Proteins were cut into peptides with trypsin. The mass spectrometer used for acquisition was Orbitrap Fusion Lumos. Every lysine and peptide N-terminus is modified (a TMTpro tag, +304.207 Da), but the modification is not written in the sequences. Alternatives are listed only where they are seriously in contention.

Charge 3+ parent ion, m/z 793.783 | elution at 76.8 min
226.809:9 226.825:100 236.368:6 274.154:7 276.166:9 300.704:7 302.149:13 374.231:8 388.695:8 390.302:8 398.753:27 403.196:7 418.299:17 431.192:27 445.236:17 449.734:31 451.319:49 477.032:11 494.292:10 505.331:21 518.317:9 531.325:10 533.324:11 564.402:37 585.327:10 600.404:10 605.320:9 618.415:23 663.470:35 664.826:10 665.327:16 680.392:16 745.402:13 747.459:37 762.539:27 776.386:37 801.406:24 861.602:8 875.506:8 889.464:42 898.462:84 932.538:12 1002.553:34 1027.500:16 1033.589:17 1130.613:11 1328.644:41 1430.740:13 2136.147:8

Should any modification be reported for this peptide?
No, none.

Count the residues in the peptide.
17 amino acid residues.

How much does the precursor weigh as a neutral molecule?
Using (m/z − 1.00728) × 3, the mass is 2378.327 Da.

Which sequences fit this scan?
DANGNILQDGDTVVVIK [0.99]

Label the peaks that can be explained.
451.319 y1, 564.402 y2, 663.470 y3, 762.539 y4, 861.602 y5, 605.320 b3, 776.386 b5, 889.464 b6, 1002.553 b7, 1130.613 b8, 680.392 y10-H2O²⁺